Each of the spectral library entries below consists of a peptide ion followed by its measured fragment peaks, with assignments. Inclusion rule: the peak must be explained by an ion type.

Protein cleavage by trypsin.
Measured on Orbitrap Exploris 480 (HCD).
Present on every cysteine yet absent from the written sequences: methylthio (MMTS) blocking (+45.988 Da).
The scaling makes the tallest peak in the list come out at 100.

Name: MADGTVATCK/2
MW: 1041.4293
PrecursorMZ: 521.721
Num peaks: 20
129.102 24 y1-H2O
130.086 15 y1-NH3
147.112 28 y1
175.090 100 a2
187.073 4 AD internal
203.085 35 b2
256.094 5 DGT-H2O internal
274.105 6 DGT internal
296.109 12 y2
318.113 9 b3
345.140 4 ADGT internal
397.157 22 y3
450.186 4 y4-H2O
468.192 26 y4
567.263 11 y5
725.330 23 y7
822.344 9 y8-H2O
840.359 64 y8
893.388 8 y9-H2O
911.394 50 y9
Probability correct: 0.99

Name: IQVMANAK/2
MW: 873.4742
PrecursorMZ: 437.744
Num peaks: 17
129.102 100 y1-H2O
130.086 37 y1-NH3
147.112 75 y1
200.139 13 y2-H2O
201.123 12 y2-NH3
218.152 13 y2
225.124 22 b2-NH3
242.149 46 b2
315.166 11 y3-NH3
317.127 9 MAN internal
332.193 22 y3
386.205 9 y4-NH3
403.229 33 y4
534.270 41 y5
633.338 97 y6
744.371 40 y7-NH3
761.398 23 y7
Probability correct: 0.99

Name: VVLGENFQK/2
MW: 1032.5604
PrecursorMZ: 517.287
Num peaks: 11
120.081 7 F immonium
129.102 100 y1-H2O
130.086 3 y1-NH3
147.112 11 y1
171.149 12 a2
199.143 7 b2
258.145 3 y2-NH3
275.172 1 y2
722.347 5 y6
835.431 9 y7
870.445 4 b8-NH3
Probability correct: 0.95

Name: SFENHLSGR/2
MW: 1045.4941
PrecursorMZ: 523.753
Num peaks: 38
110.071 14 H immonium
112.086 3 R-NH3 immonium
120.080 15 F immonium
158.092 3 y1-NH3
173.128 18 LS-CO internal
175.119 8 y1
201.123 4 LS internal
207.112 100 a2
216.097 2 EN-CO internal
232.140 8 y2
235.107 30 b2
244.091 3 EN internal
251.150 3 HL internal
252.110 4 NH internal
277.117 2 FE internal
285.161 13 y5 2+
319.172 30 y3
333.670 4 y6-NH3 2+
342.182 13 y6 2+
364.148 5 b3
381.149 4 ENH internal
397.697 11 y7-H2O 2+
406.701 12 y7 2+
432.256 37 y4
471.724 5 y8-NH3 2+
480.237 14 y8 2+
494.231 2 ENHL internal
514.752 6 precursor-H2O 2+
515.242 15 precursor-NH3 2+
569.315 29 y5
587.259 9 a5
615.251 5 b5
666.328 6 y6-NH3
683.358 30 y6
728.342 4 b6
794.394 5 y7-H2O
795.372 10 y7-NH3
812.399 40 y7
Probability correct: 0.99

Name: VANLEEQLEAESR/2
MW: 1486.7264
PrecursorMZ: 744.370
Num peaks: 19
143.118 25 a2
171.114 34 b2
175.119 26 y1
262.152 22 y2
285.156 67 b3
370.245 13 a4
398.240 12 b4
462.230 29 y4
591.271 39 y5
704.357 33 y6
815.382 10 y7-NH3
832.417 42 y7
943.445 12 y8-H2O
961.456 83 y8
1072.481 10 y9-H2O
1073.467 13 y9-NH3
1090.498 100 y9
1203.581 35 y10
1317.625 17 y11
Probability correct: 0.99